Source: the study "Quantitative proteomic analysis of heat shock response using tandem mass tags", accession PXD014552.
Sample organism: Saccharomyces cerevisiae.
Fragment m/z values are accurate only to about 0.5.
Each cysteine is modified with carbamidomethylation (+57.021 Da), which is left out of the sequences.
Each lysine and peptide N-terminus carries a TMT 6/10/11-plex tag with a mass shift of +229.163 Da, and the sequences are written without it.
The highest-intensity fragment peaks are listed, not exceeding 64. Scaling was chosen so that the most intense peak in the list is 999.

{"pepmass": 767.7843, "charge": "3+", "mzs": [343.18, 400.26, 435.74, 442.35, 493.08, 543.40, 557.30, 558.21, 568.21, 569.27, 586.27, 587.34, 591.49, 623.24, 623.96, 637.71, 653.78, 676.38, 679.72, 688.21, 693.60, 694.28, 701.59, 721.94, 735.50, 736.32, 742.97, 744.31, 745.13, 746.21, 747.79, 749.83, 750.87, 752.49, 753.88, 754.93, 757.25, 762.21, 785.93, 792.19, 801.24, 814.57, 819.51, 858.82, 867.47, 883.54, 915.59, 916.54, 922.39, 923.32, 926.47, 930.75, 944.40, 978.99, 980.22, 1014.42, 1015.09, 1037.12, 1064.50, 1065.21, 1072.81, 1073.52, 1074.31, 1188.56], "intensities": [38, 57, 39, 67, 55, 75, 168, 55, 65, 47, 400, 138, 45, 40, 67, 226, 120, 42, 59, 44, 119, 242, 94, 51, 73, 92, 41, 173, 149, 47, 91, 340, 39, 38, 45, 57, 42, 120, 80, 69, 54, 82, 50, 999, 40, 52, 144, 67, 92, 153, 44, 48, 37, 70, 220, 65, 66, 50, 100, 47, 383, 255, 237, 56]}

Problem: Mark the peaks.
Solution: y5 (586.27); y6 (701.59); y7 (814.57); y8 (915.59); y10 (1188.56); y12^2 (688.21); y15^2 (930.75); y16^2 (980.22); y16^3 (653.78); b1 (343.18); b2 (442.35); b7^2 (557.30); b8^2 (637.71); b9^2 (694.28); b10^2 (744.31); b11^2 (801.24); b12^2 (858.82); b16^2 (1064.50); b13^2 or y15-17^2 (922.39); precursor-18^3 (762.21); y5 13C (587.34); y8 13C (916.54)

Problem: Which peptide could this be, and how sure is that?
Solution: IVKAGGECITLDQLAVR, 0.99

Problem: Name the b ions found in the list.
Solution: b1, b2, b7, b8, b9, b10, b11, b12 and b16.

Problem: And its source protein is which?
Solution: Large ribosomal subunit protein eL18B (RPL18B, P0CX50), residues 114 to 130 (shared; other genes: 1).